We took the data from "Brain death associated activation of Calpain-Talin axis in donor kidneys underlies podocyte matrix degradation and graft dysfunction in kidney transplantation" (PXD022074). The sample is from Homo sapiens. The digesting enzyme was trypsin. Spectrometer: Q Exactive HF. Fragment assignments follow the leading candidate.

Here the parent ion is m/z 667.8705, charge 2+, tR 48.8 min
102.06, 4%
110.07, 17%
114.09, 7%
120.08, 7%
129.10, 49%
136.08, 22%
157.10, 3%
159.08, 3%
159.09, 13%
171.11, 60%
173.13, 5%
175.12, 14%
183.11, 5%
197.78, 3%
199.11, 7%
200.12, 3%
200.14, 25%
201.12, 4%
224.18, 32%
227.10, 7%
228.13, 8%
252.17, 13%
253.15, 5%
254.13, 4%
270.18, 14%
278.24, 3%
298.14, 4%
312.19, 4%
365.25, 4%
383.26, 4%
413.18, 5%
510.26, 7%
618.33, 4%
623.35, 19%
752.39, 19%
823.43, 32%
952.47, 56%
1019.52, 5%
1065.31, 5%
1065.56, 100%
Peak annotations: 175.12: y1, 510.26: y4, 623.35: y5, 752.39: y6, 823.43: y7, 952.47: y8, 1065.56: y9, 270.18: b2, 383.26: b3, 252.17: b2-H2O, 253.15: b2-NH3, 365.25: b3-H2O, 114.09: a1, 102.06: immonium E, 136.08: immonium Y
Match: [Acetyl]-VKLEAEIATYR
Posterior probability: 0.65
Not ruled out: VK[Acetyl]LEAEIATYR (0.25)
Localization is not certain.
Protein: Keratin, type I cytoskeletal 18 (KRT18, P05783) | Taxon: Homo sapiens | Neutral mass: 1333.726 Da